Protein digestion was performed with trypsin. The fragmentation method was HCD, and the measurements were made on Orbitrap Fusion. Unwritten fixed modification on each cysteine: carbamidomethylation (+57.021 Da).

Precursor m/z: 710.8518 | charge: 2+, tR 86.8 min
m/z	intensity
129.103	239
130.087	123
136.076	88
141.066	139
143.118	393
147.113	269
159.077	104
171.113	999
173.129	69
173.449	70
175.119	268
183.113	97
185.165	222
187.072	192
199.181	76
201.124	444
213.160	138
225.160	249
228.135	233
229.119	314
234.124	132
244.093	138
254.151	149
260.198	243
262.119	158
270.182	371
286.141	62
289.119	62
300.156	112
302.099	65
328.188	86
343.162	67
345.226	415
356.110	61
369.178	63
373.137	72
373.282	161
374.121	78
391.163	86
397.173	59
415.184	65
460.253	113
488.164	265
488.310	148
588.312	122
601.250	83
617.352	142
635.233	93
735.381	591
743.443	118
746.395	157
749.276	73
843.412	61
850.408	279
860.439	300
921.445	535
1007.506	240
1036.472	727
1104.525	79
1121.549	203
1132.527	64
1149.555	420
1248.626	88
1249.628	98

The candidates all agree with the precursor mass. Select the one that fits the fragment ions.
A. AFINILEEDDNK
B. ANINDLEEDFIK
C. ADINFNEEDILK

C - ADINFNEEDILK. How many b and y ions does each candidate match? 1 for A, 2 for B and 11 for C.

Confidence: 0.99
Fragment ions: y1-H2O = 129.10 | y1-NH3 = 130.09 | y1 = 147.11 | a2 = 159.08 | b2 = 187.07 | y2 = 260.20 | b3 = 300.16 | internal-DIN = 343.16 | internal-EED-H2O = 356.11 | internal-NEE = 373.14 | y3 = 373.28 | internal-EED = 374.12 | internal-FNE = 391.16 | b4-NH3 = 397.17 | internal-NEED = 488.16 | y4 = 488.31 | y5 = 617.35 | y6 = 746.40 | y7-NH3 = 843.41 | y7 = 860.44 | y8 = 1007.51 | y9-NH3 = 1104.53 | y9 = 1121.55
Apparently also in the isolation window: VAVLDADFQDAVR [z=2] - b2 = 171.11 | y1 = 175.12 | b3 = 270.18 | y3 = 345.23 | y4 = 460.25 | y5 = 588.31 | y6 = 735.38 | y7 = 850.41 | y8 = 921.45 | y9 = 1036.47 | y10 = 1149.56 | y11 = 1248.63